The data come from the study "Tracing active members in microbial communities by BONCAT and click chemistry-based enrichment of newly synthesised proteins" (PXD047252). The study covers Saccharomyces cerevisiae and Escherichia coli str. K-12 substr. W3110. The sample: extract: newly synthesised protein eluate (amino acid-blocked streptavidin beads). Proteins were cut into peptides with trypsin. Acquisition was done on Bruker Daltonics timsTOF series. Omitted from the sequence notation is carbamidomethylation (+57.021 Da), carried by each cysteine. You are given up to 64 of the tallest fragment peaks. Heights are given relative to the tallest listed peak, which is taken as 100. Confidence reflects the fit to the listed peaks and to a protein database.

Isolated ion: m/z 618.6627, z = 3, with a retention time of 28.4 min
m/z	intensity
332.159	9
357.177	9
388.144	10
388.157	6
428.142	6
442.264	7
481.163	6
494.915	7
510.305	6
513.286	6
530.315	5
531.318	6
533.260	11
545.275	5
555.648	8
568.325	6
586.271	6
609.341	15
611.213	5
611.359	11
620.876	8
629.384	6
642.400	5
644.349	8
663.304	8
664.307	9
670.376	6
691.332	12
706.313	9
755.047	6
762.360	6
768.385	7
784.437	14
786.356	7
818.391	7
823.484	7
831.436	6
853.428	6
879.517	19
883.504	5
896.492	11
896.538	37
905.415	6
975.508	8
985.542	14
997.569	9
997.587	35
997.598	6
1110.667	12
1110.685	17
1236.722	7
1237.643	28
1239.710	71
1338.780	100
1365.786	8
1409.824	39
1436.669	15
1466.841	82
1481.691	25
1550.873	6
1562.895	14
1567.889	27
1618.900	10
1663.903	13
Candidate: GDNTGAVELTPVAVAAGRR (prob. 99%)
Modifications: none | Calculated monoisotopic mass: 1852.9755 Da | Precursor mass error: -5.0 ppm | Intensity explained: 57% | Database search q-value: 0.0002 | Organism: Escherichia coli | Neutral mass: 1852.966 Da | Cleavage: one end was not made by the enzyme
Interpreted peaks: internal-GAVE 357.177; b4 388.144; b5-NH3 428.142; y5-NH3 513.286; y5 530.315; y12-H2O++ 611.359; y6 629.384; y16++ 784.437; b18-H2O++ 831.436; y9-NH3 879.517; y9 896.538; y10 997.587; y11 1110.667; y12 1239.710; y13 1338.780; y14 1409.824; y15 1466.841; y16-NH3 1550.873; y16 1567.889; y17-H2O 1663.903